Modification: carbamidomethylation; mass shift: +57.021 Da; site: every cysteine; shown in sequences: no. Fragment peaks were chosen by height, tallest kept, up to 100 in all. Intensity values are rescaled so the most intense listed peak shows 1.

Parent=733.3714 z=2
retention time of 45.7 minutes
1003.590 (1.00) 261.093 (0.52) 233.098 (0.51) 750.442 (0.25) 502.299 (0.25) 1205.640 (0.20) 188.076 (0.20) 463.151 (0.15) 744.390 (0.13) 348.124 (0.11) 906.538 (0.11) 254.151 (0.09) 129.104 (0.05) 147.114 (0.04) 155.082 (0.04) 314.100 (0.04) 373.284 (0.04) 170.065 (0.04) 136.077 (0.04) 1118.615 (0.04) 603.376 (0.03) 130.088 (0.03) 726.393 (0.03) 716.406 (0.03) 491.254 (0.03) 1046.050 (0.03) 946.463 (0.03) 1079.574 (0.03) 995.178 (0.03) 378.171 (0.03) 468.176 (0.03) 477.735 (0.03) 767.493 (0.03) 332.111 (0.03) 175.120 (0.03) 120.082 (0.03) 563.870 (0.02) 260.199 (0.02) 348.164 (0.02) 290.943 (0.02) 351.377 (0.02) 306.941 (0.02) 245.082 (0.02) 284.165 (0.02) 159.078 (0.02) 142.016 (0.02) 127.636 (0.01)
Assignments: immonium F 120.082 | y1-H2O+ 129.104 | y1-NH3+ 130.088 | y1+ 147.114 | int(PG) 155.082 | a2+ 233.098 | int(PGV) 254.151 | y2+ 260.199 | b2+ 261.093 | int(ESD-H2O) 314.100 | int(ESD) 332.111 | b3+ 348.124 | y3+ 373.284 | int(FTE) 378.171 | b4+ 463.151 | int(FTEL) 491.254 | y9++ 502.299 | y5+ 603.376 | y6+ 750.442 | y8+ 906.538 | y9+ 1003.590 | y10+ 1118.615 | y11+ 1205.640
Call: MESDPGVFTELIK (99%)
Modified residues: none; Formula: C65H104N14O22S; Calculated monoisotopic mass: 1464.7170 Da; Precursor mass error: +7.6 ppm; Share of listed intensity explained: 81%; Bond coverage: 9 of 12; Source protein: Ubiquitin carboxyl-terminal hydrolase isozyme L5 (UCHL5, Q9Y5K5); Location: 11-23; Observed mass: 1464.728 Da; Stretches of unproven order: M1-E2, G6-V7, T9-E10

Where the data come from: Sample organism: Homo sapiens. Note that fragmentation was by HCD.